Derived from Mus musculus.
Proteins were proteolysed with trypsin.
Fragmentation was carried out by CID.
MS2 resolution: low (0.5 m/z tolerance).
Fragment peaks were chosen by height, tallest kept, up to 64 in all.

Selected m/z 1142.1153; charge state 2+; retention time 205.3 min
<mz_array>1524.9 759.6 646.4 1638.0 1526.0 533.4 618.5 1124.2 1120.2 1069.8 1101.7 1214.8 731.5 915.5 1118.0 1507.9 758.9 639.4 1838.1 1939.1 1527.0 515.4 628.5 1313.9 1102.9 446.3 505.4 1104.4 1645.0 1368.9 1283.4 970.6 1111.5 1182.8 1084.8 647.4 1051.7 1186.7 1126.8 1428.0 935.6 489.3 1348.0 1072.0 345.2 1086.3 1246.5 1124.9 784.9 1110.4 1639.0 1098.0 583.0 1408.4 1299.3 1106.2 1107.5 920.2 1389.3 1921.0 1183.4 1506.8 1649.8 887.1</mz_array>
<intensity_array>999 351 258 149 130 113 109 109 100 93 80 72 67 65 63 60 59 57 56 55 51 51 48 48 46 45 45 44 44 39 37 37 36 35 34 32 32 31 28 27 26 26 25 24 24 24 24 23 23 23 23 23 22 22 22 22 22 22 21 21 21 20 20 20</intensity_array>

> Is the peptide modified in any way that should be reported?
Affirmative: a TMT 6/10/11-plex tag on the N-terminus.

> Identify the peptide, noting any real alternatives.
[+229.1629]-DTSLIPNVLWFEYTVTR
Match confidence: 99%

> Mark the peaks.
* 345.2 = b1
* 446.3 = b2
* 505.4 = a3
* 515.4 = b3-H2O
* 533.4 = b3
* 618.5 = a4
* 628.5 = b4-H2O
* 639.4 = y5
* 646.4 = b4
* 647.4 = b4 M+1
* 759.6 = b5
* 915.5 = y7
* 970.6 = b7
* 1051.7 = b8-H2O
* 1069.8 = b8
* 1101.7 = y8
* 1182.8 = b9
* 1214.8 = y9
* 1313.9 = y10
* 1368.9 = b10
* 1506.8 = y12-H2O
* 1507.9 = y12-NH3
* 1524.9 = y12
* 1526.0 = y12 M+1
* 1638.0 = y13
* 1639.0 = y13 M+1
* 1645.0 = b12
* 1838.1 = y15
* 1939.1 = y16

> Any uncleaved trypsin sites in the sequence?
Missed cleavages: none.